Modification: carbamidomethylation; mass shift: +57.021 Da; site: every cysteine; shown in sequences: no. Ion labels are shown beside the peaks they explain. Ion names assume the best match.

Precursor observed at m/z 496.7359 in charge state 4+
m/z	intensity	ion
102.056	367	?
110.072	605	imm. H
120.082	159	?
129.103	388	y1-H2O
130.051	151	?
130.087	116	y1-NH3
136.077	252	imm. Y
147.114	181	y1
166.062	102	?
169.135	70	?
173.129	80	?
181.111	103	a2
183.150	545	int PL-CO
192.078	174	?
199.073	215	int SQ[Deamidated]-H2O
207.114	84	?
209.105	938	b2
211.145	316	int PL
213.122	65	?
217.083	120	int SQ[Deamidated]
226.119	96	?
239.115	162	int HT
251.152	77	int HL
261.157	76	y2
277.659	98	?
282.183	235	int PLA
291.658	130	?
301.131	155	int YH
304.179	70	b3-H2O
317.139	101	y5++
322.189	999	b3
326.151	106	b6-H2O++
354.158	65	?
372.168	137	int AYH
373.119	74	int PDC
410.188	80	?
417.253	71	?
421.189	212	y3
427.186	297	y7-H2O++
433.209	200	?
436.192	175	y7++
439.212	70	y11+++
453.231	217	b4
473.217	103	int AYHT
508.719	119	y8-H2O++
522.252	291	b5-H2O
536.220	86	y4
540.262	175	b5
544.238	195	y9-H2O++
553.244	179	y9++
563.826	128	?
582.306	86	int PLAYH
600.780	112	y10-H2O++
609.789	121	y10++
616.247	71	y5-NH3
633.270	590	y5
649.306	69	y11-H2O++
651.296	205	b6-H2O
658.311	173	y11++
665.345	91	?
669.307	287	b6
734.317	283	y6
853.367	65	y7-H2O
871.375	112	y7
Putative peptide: AHLMSQ[Deamidated]PLAYHTPDCNK
Reliability: 0.99
Formula: C85H130N24O27S2; Mass error: +8.4 ppm; Matched intensity: 82%; Protein match: Betaine--homocysteine S-methyltransferase 1 (BHMT, Q93088); Residues: 242-258; Protein's organism: Homo sapiens; Stretches of unproven order: A1-H2, A9-Y10

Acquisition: The sample derives from Homo sapiens. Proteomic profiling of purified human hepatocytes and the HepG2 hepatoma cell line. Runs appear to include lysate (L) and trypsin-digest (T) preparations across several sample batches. Recorded for this sample: method: Q Exactive, LC-MS/MS. The proteins had been digested by trypsin. Peptides were fragmented with HCD.